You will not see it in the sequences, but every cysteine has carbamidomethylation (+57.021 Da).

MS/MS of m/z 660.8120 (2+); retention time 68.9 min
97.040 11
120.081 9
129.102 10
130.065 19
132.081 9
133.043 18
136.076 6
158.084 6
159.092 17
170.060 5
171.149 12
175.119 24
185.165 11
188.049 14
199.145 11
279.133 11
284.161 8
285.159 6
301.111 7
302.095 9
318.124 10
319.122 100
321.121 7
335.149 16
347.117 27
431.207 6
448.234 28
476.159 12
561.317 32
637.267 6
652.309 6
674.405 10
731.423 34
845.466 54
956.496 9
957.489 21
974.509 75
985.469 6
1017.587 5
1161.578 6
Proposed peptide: CWENGIILCR (prob. 99%)
Elemental formula: C56H89N17O16S2
Mass error: -1.5 ppm
Explained intensity: 71%
Protein match: Dedicator of cytokinesis protein 4 (DOCK4, Q8N1I0)
Position in protein: 1268-1277
Organism: Homo sapiens
Precursor neutral mass: 1319.609 Da
Matched peaks:
97.040 11 ?
120.081 9 ?
129.102 10 ?
130.065 19 ?
132.081 9 ?
133.043 18 a1
136.076 6 ?
158.084 6 ?
159.092 17 Imm-W
170.060 5 ?
171.149 12 ?
175.119 24 y1
185.165 11 ?
188.049 14 ?
199.145 11 ?
279.133 11 ?
284.161 8 ?
285.159 6 ?
301.111 7 ?
302.095 9 ?
318.124 10 y2-NH3
319.122 100 a2
321.121 7 ?
335.149 16 y2
347.117 27 b2
431.207 6 y3-NH3
448.234 28 y3
476.159 12 b3
561.317 32 y4
637.267 6 ?
652.309 6 ?
674.405 10 y5
731.423 34 y6
845.466 54 y7
956.496 9 y8-H2O
957.489 21 y8-NH3
974.509 75 y8
985.469 6 ?
1017.587 5 ?
1161.578 6 ?

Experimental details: Taxonomy: Homo sapiens. Recorded for this sample: material: cells; genotype: EGFR Y998A; extract: EGFR immunoprecipitate; method: AP-MS, Q Exactive. Proteolysis: trypsin. Fragmentation type: HCD.